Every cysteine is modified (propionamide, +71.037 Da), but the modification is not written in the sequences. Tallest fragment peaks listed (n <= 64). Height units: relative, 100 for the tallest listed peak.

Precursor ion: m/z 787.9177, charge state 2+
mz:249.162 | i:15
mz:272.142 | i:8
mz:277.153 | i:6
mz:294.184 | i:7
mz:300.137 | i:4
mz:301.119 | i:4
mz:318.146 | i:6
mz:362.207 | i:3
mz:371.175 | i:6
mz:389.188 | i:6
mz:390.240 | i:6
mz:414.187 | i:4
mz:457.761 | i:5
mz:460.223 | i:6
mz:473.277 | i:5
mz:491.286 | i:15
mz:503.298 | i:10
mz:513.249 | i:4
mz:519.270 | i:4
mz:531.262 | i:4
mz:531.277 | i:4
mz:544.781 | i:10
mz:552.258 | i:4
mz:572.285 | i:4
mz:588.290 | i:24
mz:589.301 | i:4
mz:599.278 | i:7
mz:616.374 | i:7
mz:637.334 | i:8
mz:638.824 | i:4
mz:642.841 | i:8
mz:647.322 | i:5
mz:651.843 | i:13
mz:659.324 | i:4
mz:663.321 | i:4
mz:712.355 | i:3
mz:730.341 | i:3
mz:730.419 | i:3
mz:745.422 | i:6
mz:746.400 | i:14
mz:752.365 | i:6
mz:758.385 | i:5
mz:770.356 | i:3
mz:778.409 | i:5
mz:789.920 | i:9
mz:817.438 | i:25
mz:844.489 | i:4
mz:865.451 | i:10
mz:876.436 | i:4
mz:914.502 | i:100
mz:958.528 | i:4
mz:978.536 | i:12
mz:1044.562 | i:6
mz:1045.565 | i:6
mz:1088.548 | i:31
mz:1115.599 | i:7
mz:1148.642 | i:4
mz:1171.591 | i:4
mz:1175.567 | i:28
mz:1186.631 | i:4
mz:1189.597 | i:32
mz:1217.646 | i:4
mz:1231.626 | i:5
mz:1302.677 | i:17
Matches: {"SVMAAAQVAGLNCLR": "99%"}
Modifications: only the fixed ones
Theoretical neutral mass: 1573.8069 Da
Error: +8.9 ppm
Share of listed intensity explained: 18%
Cleavages seen: 7 of 14
Protein: Heat shock 70 kDa protein 4L (HSPA4L, O95757)
Fragment annotation: y6 = 746.400, y7 = 817.438, y9 = 1044.562, y10 = 1115.599, y11 = 1186.631, b3 = 318.146, b4 = 389.188, b5 = 460.223, b6 = 531.262, b7 = 659.324, b8 = 758.385, b3-H2O = 300.137, b4-H2O = 371.175, b6-H2O = 513.249, y9 iso1 = 1045.565

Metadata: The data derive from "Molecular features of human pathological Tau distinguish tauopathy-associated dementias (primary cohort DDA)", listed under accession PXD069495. Source organism: Homo sapiens. The sample: material: cerebral cortex; clinical group: chronic traumatic encephalopathy; extract: sarkosyl-insoluble fraction. Protein digestion was performed with trypsin. Data acquired on timsTOF Pro.